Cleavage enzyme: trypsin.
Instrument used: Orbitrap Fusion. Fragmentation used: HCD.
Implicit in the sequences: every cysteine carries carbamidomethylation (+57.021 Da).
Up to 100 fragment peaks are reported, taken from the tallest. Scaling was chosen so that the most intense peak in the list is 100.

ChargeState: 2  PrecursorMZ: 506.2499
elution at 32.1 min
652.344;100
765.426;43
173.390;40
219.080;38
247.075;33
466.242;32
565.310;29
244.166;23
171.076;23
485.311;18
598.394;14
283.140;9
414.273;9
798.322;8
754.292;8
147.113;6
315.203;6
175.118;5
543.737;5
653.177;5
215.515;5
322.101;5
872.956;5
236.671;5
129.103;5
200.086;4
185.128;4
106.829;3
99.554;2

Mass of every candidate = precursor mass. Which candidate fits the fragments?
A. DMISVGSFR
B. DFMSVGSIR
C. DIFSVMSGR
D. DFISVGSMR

Answer: A

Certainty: high
Peak identities: 652.34 is y6; 765.43 is y7; 219.08 is a2; 247.08 is b2; 466.24 is y4; 565.31 is y5; 175.12 is y1